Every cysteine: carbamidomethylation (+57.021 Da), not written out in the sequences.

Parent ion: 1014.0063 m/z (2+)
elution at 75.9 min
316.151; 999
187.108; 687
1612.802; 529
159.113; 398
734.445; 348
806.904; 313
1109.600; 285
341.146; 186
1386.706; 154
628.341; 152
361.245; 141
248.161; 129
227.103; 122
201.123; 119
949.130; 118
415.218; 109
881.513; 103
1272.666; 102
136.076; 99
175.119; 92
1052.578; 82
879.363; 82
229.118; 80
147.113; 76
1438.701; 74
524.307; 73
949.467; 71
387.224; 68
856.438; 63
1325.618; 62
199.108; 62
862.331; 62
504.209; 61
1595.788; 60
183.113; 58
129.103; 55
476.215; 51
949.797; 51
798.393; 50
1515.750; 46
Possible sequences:
* SVEVPENYGGNFPLYLTK [99%]
Mods: none; Elemental formula: C94H139N21O29; Calculated monoisotopic mass: 2026.0048 Da; Cleavages seen: 14 of 17; Protein match: Cadherin-16 (CDH16, O75309); Position in protein: 26-43; Organism: Homo sapiens
Assigned peaks: b(3)+ = 316.151, b(2)+ = 187.108, y(14)+ = 1612.802, a(2)+ = 159.113, y(6)+ = 734.445, y(14)++ = 806.904, y(10)+ = 1109.600, PEN internal = 341.146, y(12)+ = 1386.706, y(3)+ = 361.245, y(2)+ = 248.161, PE internal = 227.103, VE-CO internal = 201.123, b(4)+ = 415.218, y(7)+ = 881.513, y(11)+ = 1272.666, Y immonium = 136.076, y(9)+ = 1052.578, VE internal = 229.118, y(1)+ = 147.113, y(4)+ = 524.307, a(4)+ = 387.224, y(15)++ = 856.438, PE-CO internal = 199.108, PENY internal = 504.209, y(14)-NH3+ = 1595.788, y(1)-H2O+ = 129.103, y(14)-NH3++ = 798.393, y(13)+ = 1515.750

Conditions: The sample was sourced from Homo sapiens. The study tests whether extracting human tissue proteins with Triton X-100/TBS buffer, enriching low-abundance proteins with ProteoMiner and fractionating peptides helps find 'missing proteins' not yet confirmed by mass spectrometry. Bladder, colon, kidney and liver tissues were each analysed as many peptide fractions. Candidates were then checked by PRM. Sample details: material: kidney tissue; method: LC-MS/MS, Q Exactive HF. The fragmentation method was HCD.